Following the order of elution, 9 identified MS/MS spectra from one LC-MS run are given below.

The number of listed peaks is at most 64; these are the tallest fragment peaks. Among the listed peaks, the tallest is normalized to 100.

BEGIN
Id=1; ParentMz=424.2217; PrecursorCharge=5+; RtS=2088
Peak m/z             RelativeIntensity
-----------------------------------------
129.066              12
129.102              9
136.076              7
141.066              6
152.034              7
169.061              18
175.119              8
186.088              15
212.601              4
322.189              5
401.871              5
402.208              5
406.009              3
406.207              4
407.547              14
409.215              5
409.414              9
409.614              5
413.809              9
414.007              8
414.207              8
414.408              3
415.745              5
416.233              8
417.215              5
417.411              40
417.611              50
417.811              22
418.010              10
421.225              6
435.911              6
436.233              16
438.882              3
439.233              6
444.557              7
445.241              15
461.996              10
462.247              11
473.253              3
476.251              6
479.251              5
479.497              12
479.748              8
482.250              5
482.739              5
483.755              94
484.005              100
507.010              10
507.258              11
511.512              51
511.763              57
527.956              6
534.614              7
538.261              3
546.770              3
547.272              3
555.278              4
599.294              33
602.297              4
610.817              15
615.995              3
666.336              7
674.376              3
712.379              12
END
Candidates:
- GQSSRPQDRHQKIYNFR - fairly high
Mods: none
Peak identities:
mz,ion
599.294,y4
169.061,b2-NH3
436.233,y3
186.088,b2
712.379,y5
175.119,y1
534.614,y12^3
136.076,imm(Y)
322.189,y2

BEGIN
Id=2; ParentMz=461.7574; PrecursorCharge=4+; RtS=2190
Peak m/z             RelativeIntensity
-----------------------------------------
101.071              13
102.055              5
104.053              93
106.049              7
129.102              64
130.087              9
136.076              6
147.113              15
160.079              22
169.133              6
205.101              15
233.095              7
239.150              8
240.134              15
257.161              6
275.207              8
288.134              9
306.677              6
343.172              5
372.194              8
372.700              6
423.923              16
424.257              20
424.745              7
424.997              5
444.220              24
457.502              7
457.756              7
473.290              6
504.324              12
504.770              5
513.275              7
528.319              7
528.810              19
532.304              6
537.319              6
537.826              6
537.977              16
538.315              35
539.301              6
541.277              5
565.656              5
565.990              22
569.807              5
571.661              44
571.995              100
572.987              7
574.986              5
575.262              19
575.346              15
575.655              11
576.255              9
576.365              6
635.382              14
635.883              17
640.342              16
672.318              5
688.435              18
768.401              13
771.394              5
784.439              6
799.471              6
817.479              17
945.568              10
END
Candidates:
- MTARDPVQKELATQKK - high
Mods: none
Peak identities:
mz,ion
104.053,imm(M)
129.102,y1-H2O
571.661,y15^3
444.220,internal TARD
424.257,y11^3 13C
528.810,y9-NH3^2
575.262,b5
688.435,y6
635.883,y11^2 13C
817.479,y7
423.923,y11^3
537.977,y14^3
147.113,y1
575.346,y5
205.101,a2
635.382,y11^2
101.071,imm(Q)
945.568,y8
130.087,y1-NH3
288.134,b5^2
275.207,y2
233.095,b2
528.319,y9-H2O^2
457.502,precursor-NH3^4
457.756,precursor-NH3^4 13C
537.826,y9^2 13C
257.161,internal QK
799.471,y7-H2O
473.290,y8^2
537.319,y9^2
102.055,imm(E)
672.318,b6
343.172,internal ARD

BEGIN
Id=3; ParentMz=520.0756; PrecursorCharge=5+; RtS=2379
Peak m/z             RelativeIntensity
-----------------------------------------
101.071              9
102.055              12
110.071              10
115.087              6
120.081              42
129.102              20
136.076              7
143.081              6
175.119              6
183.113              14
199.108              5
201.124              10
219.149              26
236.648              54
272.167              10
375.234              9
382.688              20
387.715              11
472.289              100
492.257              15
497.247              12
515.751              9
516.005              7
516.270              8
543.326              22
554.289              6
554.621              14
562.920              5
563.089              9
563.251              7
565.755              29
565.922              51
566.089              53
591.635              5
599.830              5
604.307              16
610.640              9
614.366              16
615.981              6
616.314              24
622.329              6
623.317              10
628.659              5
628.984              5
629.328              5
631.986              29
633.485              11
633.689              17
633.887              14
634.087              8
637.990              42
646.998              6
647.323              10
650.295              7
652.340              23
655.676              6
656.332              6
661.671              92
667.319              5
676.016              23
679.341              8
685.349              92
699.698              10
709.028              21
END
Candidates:
- RDDAPRPGQPGQGPRPAGTAAAPVRT - fairly high
Mods: none
Peak identities:
mz,ion
472.289,y4
661.671,b20^3
685.349,b21^3
236.648,y4^2
637.990,b19^3
543.326,y5
709.028,b22^3
604.307,b18^3
614.366,y6
102.055,y1-H2O
497.247,b9^2
272.167,y5^2
375.234,y3
101.071,imm(Q)
115.087,internal AA-CO
143.081,internal AA

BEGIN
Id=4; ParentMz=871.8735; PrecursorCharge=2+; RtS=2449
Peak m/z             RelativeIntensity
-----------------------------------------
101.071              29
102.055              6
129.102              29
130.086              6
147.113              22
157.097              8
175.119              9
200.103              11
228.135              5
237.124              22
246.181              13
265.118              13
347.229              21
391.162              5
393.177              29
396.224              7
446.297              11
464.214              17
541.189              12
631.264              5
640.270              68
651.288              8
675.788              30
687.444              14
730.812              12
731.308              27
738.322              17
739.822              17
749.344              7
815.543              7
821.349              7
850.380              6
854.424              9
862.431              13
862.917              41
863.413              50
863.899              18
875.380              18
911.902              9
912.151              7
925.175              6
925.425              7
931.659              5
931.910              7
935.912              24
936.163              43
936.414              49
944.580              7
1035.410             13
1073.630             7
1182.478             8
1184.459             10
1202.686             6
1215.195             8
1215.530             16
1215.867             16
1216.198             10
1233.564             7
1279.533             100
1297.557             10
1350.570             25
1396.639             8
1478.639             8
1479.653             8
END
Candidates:
- TYQAPFC(cam)HSTQC(cam)SR - high
Mods: carbamidomethylation on C7 and carbamidomethylation on C12
Peak identities:
mz,ion
1279.533,y10
640.270,y10^2
675.788,y11^2
393.177,b3
101.071,imm(Q)
731.308,y12-NH3^2
1350.570,y11
237.124,a2
875.380,y7
739.822,y12^2
738.322,y6
464.214,b4
1035.410,y8
265.118,b2
730.812,y12-H2O^2
200.103,internal QA
175.119,y1
1479.653,y12 13C
1478.639,y12
651.288,y5
1182.478,y9
821.349,y13^2
631.264,y10-H2O^2

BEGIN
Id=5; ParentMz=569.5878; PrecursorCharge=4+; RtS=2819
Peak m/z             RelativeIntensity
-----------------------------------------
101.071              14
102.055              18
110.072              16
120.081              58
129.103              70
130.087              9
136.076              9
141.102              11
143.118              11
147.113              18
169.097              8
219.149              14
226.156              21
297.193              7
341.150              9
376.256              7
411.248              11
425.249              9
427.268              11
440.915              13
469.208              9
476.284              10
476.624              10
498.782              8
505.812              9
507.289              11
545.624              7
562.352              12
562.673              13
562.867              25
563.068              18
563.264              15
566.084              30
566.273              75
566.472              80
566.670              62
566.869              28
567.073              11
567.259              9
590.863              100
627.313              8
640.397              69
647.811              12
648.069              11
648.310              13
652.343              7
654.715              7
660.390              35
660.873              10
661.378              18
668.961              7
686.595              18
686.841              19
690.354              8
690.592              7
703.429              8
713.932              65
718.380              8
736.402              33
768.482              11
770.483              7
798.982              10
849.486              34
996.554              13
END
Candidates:
- APKPPSTGLFVGLNKGHVVTKK - high
Mods: none
Peak identities:
mz,ion
590.863,y11^2
129.103,y1-H2O
640.397,y12^2
713.932,y13^2
566.670,y16^3
120.081,imm(F)
660.390,y19^3
849.486,b9
736.402,b8
226.156,internal PK
147.113,y1
661.378,b7-H2O
110.072,imm(H)
996.554,b10
562.352,y10^2
427.268,y12^3
141.102,a2
768.482,y7
476.284,y13^3
798.982,y15^2
130.087,y1-NH3
505.812,y9^2
425.249,b9^2
498.782,b10^2
169.097,b2
718.380,b8-H2O
770.483,y14^2
297.193,b3
376.256,y3

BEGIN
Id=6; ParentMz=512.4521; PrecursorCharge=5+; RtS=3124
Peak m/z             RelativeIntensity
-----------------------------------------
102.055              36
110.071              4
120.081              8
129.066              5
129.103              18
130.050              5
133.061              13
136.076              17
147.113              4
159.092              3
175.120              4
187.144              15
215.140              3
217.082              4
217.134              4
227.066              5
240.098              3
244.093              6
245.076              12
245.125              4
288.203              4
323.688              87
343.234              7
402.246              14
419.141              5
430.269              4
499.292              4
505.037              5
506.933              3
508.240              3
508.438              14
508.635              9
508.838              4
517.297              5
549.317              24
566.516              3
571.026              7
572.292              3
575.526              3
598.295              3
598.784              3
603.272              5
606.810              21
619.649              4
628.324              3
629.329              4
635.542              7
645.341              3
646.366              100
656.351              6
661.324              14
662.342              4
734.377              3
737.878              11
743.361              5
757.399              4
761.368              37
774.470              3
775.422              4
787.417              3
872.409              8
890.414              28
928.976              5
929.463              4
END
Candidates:
- DQNSEKPGEVYVPRDENFGHLK - fairly high
Mods: none
Peak identities:
mz,ion
102.055,imm(E)
606.810,y10^2
129.103,y1-H2O
136.076,imm(Y)
737.878,y12^2
120.081,imm(F)
656.351,y11^2
244.093,b2
227.066,b2-NH3
928.976,y16^2
619.649,y16^3
110.071,imm(H)
147.113,y1
662.342,y17^3
598.295,y10-NH3^2
734.377,y19^3
787.417,y13^2
Probably co-isolated: KTISSEDEPFNLR, charge 3, m/z 512.60; its peaks: y1 175.120, y2 288.203, b3 343.234, y3 402.246, b4 430.269, b5 517.297, y4 549.317, y5 646.366, b7 761.368, b8 890.414

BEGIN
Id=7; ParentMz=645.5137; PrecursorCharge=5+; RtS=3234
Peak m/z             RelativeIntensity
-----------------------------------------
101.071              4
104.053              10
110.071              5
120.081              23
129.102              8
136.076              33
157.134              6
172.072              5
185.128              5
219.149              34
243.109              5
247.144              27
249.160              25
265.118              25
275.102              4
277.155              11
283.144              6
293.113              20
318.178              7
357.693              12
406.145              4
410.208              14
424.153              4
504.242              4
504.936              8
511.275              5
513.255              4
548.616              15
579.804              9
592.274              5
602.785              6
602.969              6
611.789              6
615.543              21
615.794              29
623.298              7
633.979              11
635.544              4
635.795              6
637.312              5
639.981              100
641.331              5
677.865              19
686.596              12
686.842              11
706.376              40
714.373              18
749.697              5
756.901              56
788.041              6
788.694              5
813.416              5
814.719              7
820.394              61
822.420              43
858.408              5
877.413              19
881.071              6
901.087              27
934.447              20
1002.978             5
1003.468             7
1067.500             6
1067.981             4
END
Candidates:
- VFYLAGNPDIEHPETMQQQQQQKSHGGR - fairly high
Mods: none
Peak identities:
mz,ion
820.394,y21^3
219.149,a2
136.076,imm(Y)
901.087,y24^3
247.144,b2
120.081,imm(F)
934.447,y16^2
877.413,y23^3
410.208,b3
104.053,imm(M)
623.298,y16^3
788.041,y20^3
1067.500,y18^2
858.408,y22^3
749.697,y19^3
243.109,internal AGN
641.331,y11^2
1002.978,y17^2
592.274,internal PDIEH
110.071,imm(H)
513.255,y5
101.071,imm(Q)

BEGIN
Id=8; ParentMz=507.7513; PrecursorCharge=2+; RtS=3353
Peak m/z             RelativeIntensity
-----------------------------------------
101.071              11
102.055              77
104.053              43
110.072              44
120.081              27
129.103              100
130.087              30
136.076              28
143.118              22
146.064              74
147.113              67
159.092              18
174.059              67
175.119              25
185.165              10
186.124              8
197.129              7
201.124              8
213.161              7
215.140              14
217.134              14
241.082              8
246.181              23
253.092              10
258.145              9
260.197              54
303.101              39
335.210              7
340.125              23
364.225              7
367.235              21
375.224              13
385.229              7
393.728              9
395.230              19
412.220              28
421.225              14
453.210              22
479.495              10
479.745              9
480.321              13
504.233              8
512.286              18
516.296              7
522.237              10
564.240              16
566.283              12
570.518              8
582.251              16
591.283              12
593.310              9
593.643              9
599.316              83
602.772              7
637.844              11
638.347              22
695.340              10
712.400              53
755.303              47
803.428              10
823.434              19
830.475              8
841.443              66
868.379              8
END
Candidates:
- (ac)-MEISHDIK - high
Mods: acetylation on the N-terminus
Peak identities:
mz,ion
129.103,y1-H2O
599.316,y5
102.055,imm(E)
146.064,a1
147.113,y1
174.059,b1
841.443,y7
260.197,y2
712.400,y6
755.303,b6
110.072,imm(H)
104.053,imm(M)
303.101,b2
130.087,y1-NH3
412.220,y7-H2O^2
340.125,internal SHD
453.210,internal ISHD
823.434,y7-H2O
512.286,y4
421.225,y7^2
375.224,y3
253.092,internal HD
201.124,internal IS

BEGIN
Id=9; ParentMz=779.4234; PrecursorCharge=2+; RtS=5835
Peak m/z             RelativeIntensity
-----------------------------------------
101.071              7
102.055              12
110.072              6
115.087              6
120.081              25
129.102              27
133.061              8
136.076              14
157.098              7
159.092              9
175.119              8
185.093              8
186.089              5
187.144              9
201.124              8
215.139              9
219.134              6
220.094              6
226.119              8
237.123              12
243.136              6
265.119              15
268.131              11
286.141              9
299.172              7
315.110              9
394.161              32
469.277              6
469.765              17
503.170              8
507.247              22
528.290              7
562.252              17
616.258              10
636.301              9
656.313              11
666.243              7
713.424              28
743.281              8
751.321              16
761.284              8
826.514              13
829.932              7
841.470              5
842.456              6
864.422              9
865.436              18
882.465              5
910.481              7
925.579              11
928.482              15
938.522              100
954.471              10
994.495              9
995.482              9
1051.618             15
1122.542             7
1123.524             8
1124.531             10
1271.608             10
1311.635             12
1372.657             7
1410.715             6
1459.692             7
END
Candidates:
- TYEIIPPVNWGIR - high
Mods: none
Peak identities:
mz,ion
938.522,y8
394.161,b3
507.247,b4
469.765,y8^2
265.119,b2
136.076,imm(Y)
237.123,a2
102.055,imm(E)
159.092,imm(W)
175.119,y1
841.470,y7
Probably co-isolated: TLTAVHEAMLEDVVLPAEIVGK, charge 3, m/z 779.09; its peaks: b2 215.139, y7 713.424, y9 925.579, b9 954.471, b12 1311.635

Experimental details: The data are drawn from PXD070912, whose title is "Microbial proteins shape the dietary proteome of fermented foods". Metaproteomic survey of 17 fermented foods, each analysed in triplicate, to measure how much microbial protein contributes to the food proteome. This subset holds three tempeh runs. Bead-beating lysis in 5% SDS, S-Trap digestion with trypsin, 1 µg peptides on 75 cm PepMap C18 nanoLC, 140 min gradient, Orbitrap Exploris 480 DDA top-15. Sample conditions: material: tempeh; extract: SDS lysate, S-Trap tryptic peptides. Digestion of the proteins employed trypsin. These are HCD spectra acquired on Orbitrap Exploris 480.